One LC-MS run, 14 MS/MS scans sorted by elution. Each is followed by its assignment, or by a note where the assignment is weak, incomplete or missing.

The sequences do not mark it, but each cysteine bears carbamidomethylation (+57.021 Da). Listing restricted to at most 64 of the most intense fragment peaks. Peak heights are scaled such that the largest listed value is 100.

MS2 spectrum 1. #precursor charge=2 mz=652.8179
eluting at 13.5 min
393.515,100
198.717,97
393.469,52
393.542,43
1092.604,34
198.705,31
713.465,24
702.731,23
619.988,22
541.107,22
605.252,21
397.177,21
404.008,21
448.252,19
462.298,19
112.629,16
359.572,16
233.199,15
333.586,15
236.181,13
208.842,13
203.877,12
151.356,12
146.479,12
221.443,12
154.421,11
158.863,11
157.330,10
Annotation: none made
First choice: no confident match

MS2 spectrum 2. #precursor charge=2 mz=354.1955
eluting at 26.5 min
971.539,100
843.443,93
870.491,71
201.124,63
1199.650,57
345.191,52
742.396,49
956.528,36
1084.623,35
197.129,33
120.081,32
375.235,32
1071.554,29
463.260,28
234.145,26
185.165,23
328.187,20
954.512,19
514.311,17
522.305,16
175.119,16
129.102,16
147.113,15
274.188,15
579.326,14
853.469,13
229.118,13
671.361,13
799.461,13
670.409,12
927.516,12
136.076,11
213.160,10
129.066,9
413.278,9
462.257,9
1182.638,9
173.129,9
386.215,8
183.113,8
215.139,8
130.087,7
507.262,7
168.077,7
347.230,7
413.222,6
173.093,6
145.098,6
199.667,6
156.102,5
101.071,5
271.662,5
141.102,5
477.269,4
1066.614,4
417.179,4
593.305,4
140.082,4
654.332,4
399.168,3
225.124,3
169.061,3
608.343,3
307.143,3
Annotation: none made
First choice: no confident match
A peptide near this m/z would explain some peaks: VLDITAERPNRK (4+, m/z 353.71): y1 147.113, b2 213.160, b3 328.187, y4 514.311, y5 670.409, b7 742.396, y7 870.491, y8 971.539, y9 1084.623, y10 1199.650

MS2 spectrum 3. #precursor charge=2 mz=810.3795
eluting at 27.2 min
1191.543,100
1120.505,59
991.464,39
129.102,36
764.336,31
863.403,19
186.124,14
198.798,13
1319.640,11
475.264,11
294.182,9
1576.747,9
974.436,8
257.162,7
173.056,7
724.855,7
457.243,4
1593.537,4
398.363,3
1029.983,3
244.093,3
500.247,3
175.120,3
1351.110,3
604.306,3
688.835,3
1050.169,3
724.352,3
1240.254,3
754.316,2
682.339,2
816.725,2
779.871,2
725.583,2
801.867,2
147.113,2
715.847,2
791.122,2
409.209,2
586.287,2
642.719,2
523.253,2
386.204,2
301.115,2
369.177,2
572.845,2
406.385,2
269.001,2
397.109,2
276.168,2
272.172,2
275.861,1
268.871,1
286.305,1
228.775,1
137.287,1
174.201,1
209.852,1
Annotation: none made
First choice: unassigned

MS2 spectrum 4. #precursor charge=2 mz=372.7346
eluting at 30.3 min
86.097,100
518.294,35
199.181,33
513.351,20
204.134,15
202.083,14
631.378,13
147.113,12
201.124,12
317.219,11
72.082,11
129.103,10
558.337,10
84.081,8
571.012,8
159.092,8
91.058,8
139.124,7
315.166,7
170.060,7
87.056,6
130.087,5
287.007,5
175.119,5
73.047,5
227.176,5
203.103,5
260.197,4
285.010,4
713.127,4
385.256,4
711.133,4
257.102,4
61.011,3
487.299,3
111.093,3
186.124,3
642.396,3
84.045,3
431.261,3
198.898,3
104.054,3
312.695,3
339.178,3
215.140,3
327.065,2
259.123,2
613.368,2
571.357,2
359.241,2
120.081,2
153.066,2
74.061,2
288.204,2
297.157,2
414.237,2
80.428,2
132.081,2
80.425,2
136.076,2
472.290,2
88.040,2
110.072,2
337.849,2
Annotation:
| m/z | ion |
|---|---|
| 147.113 | y1 +K |
| 204.134 | y2 +G |
| 317.219 | y3 +L |
| 431.261 | y4 +N |
| 518.294 | y5 +S |
| 631.378 | y6 +L |
| 227.176 | b2 +LL |
| 129.103 | y1-H2O |
| 130.087 | y1-NH3 |
| 186.124 | y2-H2O |
| 414.237 | y4-NH3 |
| 613.368 | y6-H2O |
| 199.181 | a2 |
| 201.124 | internal-LS |
| 202.083 | internal-SN |
| 297.157 | internal-LSN-H2O |
| 315.166 | internal-LSN |
| 84.081 | imm. K-NH3 |
| 86.097 | imm. L/I |
| 87.056 | imm. N |
First choice: LLSNLGK, highly likely; alternatively IISNIGK, less likely
Leucine and isoleucine cannot be told apart here.
Mods: none | Monoisotopic mass: 743.4541 Da | Precursor mass error: +0.7 ppm | Explained intensity: 62% | Residues whose order the peaks leave open: none

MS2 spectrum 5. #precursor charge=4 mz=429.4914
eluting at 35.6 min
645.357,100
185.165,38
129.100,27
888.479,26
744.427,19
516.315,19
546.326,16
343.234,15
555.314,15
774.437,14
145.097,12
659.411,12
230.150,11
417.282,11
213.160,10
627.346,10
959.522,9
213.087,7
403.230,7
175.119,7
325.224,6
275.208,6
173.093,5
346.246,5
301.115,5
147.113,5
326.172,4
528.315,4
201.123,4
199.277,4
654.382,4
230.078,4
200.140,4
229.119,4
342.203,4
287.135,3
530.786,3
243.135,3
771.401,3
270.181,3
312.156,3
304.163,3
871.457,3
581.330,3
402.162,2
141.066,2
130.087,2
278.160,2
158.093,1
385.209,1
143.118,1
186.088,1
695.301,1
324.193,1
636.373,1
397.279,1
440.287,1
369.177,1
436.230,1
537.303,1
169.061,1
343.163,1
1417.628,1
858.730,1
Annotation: none made
First choice: unidentified
A peptide near this m/z would explain some peaks: TKLPDVTANDLEAAKK (4+, m/z 429.24): y1 147.113, b2 230.150, y2 275.208, b3 343.234, y3 346.246, y4 417.282, b4 440.287, y5 546.326, b5 555.314, b6 654.382, y6 659.411, y7 774.437, y8 888.479, y9 959.522

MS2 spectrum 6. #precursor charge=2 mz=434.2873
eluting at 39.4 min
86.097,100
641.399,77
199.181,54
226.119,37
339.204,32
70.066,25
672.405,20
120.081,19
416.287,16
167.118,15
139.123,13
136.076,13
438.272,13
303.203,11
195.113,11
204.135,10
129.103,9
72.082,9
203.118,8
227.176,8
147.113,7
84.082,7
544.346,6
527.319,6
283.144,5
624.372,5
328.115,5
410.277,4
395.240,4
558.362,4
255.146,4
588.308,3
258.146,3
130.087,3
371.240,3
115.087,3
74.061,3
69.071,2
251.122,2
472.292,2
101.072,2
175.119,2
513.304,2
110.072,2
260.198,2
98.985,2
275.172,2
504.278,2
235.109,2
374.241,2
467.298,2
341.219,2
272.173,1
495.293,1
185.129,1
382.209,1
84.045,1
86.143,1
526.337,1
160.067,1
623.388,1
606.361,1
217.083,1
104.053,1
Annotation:
| m/z | ion |
|---|---|
| 147.113 | y1 +K |
| 204.135 | y2 +G |
| 303.203 | y3 +V |
| 416.287 | y4 +I |
| 544.346 | y5 +Q |
| 641.399 | y6 +P |
| 227.176 | b2 +II |
| 129.103 | y1-H2O |
| 130.087 | y1-NH3 |
| 527.319 | y5-NH3 |
| 624.372 | y6-NH3 |
| 199.181 | a2 |
| 226.119 | internal-PQ |
| 339.204 | internal-IPQ |
| 341.219 | internal-QIV |
| 438.272 | internal-PQIV |
| 495.293 | internal-PQIVG |
| 70.066 | imm. P |
| 72.082 | imm. V |
| 84.045 | imm. Q-NH3 |
| 84.082 | imm. K-NH3 |
| 86.097 | imm. L/I |
| 101.072 | imm. Q |
First choice: IIPQIVGK, almost certain
Mods: none | Monoisotopic mass: 866.5589 Da | Precursor mass error: +1.3 ppm | Explained intensity: 71% | Residues whose order the peaks leave open: none

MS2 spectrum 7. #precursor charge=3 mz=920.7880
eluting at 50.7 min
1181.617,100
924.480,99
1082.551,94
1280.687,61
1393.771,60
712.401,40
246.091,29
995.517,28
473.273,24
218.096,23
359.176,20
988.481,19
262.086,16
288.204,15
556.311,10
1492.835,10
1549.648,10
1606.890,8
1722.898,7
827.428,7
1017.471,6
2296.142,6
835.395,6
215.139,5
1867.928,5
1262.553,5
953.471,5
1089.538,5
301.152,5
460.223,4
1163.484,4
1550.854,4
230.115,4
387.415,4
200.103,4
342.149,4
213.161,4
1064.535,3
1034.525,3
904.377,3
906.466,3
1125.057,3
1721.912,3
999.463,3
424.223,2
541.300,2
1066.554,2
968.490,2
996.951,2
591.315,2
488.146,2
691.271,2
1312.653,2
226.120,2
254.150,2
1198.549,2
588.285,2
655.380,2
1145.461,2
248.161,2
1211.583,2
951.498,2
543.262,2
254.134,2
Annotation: none made
First choice: no reliable match

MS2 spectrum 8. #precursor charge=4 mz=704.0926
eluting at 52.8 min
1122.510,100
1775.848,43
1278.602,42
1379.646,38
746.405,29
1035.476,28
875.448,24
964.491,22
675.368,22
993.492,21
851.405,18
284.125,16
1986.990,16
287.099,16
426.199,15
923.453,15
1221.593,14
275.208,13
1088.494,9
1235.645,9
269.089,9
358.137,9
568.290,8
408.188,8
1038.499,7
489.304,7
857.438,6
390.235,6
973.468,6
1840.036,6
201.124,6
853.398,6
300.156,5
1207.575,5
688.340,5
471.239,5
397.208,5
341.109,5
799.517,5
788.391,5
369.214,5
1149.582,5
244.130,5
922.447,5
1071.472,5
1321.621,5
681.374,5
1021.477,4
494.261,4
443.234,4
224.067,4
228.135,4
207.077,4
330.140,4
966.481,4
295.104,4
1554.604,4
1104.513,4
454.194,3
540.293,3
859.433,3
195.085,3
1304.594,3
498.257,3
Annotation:
| m/z | ion |
|---|---|
| 275.208 | y2 +KK |
| 390.235 | y3 +D |
| 489.304 | y4 +V |
| 675.368 | y6 +GE |
| 746.405 | y7 +A |
| 875.448 | y8 +E |
| 1035.476 | y9 +C |
| 1122.510 | y10 +S |
| 1278.602 | y12 +GV |
| 1379.646 | y13 +T |
| 1775.848 | y17 |
| 993.492 | y19++ +PL |
| 857.438 | y8-H2O |
| 269.089 | b3-NH3 |
| 244.130 | internal-DK |
| 284.125 | internal-PAD |
| 300.156 | internal-ADI |
| 397.208 | internal-LPAD |
| 471.239 | internal-LYGH |
| 494.261 | internal-PLPAD |
| 498.257 | internal-PADIT |
First choice: NGNALYGHPLPADITGVSCEAGEVDKK as its M+1 isotope, highly likely
Mods: only the fixed ones | Monoisotopic mass: 2811.3498 Da | Explained intensity: 59% | Residues whose order the peaks leave open: N1-H8, P9-L10, P11-I14, G16-V17, G22-E23

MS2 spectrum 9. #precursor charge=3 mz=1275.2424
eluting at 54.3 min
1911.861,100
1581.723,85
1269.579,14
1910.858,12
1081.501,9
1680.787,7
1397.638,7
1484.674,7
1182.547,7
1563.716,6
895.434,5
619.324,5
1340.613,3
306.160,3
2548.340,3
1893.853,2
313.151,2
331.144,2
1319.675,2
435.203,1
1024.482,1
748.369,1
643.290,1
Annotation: none made
First choice: unidentified

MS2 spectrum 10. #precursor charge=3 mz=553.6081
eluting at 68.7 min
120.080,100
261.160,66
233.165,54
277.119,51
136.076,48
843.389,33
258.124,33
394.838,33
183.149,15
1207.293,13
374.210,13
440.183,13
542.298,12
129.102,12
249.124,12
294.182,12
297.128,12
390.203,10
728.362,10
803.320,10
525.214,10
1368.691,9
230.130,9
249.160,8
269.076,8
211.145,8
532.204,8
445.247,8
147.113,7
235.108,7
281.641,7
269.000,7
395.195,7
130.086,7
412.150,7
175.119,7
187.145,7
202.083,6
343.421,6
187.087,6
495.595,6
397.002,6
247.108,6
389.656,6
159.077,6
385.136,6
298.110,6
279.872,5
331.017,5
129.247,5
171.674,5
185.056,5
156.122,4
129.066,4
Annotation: none made
First choice: no reliable match

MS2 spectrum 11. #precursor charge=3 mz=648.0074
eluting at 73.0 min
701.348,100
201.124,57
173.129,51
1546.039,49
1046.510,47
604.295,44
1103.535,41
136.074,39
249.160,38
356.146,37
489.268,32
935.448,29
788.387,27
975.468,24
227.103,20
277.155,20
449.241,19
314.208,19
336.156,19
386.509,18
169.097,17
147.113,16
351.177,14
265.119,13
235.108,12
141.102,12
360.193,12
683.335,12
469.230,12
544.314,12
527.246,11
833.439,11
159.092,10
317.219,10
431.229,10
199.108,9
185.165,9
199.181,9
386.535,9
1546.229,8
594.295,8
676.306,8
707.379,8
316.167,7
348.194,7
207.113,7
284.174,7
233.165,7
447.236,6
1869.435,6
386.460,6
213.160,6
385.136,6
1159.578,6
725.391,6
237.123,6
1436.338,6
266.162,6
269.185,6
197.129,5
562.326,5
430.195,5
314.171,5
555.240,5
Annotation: none made
First choice: unidentified

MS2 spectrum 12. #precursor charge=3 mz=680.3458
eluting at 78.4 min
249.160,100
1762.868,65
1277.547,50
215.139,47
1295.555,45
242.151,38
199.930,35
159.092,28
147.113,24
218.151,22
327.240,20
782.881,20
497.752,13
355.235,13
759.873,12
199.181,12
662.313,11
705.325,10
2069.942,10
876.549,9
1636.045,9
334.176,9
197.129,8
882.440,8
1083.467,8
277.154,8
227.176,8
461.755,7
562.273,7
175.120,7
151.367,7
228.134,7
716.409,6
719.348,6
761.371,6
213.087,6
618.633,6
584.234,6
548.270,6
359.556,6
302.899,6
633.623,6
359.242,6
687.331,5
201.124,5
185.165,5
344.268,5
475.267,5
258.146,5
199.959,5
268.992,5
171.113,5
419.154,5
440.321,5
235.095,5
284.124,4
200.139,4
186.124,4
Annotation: none made
First choice: unassigned

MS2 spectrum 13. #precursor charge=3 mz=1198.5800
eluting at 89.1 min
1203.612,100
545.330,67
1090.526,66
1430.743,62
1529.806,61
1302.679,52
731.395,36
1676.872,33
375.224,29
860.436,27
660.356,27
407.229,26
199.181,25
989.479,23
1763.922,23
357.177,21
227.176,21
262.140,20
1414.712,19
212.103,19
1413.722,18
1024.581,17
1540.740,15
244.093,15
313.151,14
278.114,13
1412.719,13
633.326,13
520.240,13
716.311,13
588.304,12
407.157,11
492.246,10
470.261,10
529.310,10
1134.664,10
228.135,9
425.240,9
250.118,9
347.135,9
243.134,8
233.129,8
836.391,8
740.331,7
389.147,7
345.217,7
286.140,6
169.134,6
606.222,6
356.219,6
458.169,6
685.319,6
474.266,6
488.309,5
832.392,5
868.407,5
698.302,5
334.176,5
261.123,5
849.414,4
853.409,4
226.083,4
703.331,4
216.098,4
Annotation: none made
First choice: not identified

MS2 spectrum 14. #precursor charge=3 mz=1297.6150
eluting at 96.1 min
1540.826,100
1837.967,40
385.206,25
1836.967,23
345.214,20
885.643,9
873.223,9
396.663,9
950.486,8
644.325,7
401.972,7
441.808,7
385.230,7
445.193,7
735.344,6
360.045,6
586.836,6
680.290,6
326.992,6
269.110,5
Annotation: none made
First choice: no reliable match

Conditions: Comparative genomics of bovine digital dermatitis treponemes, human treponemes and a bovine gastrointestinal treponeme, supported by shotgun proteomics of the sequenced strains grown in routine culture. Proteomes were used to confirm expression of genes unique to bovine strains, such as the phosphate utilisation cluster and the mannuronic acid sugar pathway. Sample conditions: organism: Treponema phagedenis; material: cell pellet. Proteins were proteolysed with trypsin. Analysis was carried out on Q Exactive.